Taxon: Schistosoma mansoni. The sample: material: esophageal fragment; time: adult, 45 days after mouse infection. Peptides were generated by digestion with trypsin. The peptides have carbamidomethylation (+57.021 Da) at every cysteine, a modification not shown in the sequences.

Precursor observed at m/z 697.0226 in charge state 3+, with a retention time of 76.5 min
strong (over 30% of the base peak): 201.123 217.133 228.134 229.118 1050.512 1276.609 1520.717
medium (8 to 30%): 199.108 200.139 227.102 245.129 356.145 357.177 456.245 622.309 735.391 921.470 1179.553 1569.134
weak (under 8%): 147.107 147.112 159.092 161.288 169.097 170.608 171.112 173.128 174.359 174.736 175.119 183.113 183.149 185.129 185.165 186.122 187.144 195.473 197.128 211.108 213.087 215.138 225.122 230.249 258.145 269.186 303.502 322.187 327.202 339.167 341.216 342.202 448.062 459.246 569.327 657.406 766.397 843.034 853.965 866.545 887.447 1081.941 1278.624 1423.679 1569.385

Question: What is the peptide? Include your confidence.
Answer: VEINIPFPEEWIYHFR
Confidence: 99%

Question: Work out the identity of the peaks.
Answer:
159.092,imm(W)
175.119,y1
199.108,internal PE-CO
200.139,internal IN-CO
201.123,a2
211.108,b2-H2O
217.133,internal PF-CO
227.102,internal PE
228.134,internal IN
229.118,b2
245.129,internal PF
322.187,y2
339.167,internal EIN-H2O
341.216,internal INI
342.202,b3
356.145,internal PEE
357.177,internal EIN
456.245,b4
459.246,y3
569.327,b5
622.309,y4
735.391,y5
921.470,y6
1050.512,y7
1179.553,y8
1276.609,y9
1423.679,y10
1520.717,y11

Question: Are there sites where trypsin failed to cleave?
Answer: No missed cleavages.

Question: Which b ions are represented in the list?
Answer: b2, b3, b4 and b5.

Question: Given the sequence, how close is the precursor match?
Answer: Compared with the calculated m/z (697.0229), the error amounts to -0.4 ppm.

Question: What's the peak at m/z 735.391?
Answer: m/z 735.391 corresponds to y5, i.e. the last 5 residues (IYHFR), charge 1+.